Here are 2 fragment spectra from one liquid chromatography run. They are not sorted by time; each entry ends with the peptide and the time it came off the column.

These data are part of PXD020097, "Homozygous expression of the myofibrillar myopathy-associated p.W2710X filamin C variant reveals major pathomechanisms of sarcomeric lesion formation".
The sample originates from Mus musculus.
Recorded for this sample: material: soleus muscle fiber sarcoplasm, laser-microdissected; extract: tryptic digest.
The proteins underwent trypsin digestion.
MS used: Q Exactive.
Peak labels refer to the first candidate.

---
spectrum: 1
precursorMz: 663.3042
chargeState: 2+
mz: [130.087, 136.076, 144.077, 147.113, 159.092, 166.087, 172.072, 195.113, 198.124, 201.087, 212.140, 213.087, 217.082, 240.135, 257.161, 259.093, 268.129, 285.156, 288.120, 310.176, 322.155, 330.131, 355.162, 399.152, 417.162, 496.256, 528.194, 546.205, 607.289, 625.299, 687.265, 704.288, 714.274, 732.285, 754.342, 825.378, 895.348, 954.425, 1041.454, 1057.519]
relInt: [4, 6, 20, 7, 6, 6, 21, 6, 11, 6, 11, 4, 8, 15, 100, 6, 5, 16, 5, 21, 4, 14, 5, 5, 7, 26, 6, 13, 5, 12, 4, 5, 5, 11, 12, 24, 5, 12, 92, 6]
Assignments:
- 130.087: y1-NH3
- 136.076: imm Y
- 144.077: a1
- 147.113: y1
- 159.092: imm W
- 172.072: b1
- 201.087: int EA
- 217.082: int SE
- 257.161: a2
- 259.093: int EE
- 268.129: b2-NH3
- 285.156: b2
- 288.120: int SEA
- 310.176: y2
- 330.131: int EAE
- 355.162: b3-NH3
- 417.162: int SEAE
- 496.256: y3
- 607.289: y4-H2O
- 625.299: y4
- 754.342: y5
- 825.378: y6
- 954.425: y7
- 1041.454: y8
Shortlist:
1) [Carbamidomethyl]-NISEAEEWYK (fairly high, 85%)
2) other (very low, 15%)
RT: 56.7 min

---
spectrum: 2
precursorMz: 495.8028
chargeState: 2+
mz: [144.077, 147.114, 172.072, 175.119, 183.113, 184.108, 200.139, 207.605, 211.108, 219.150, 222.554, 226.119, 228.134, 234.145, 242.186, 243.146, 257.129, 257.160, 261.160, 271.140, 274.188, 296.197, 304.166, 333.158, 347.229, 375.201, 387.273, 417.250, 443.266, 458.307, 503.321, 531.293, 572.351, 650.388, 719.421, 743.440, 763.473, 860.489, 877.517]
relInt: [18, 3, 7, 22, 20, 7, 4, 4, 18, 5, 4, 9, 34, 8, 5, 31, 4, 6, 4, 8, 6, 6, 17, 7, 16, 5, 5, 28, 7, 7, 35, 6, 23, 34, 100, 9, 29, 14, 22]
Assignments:
- 147.114: y1
- 200.139: a2
- 211.108: b2-NH3
- 228.134: b2
- 234.145: y2
- 347.229: y3
- 375.201: int NLF
- 417.250: int LFK[Formyl]
- 503.321: y4
- 531.293: int NLFK[Formyl]
- 650.388: y5
- 763.473: y6
- 860.489: y7-NH3
- 877.517: y7
Shortlist:
1) LNLFK[Formyl]LSK (fairly high, 90%)
RT: 67.5 min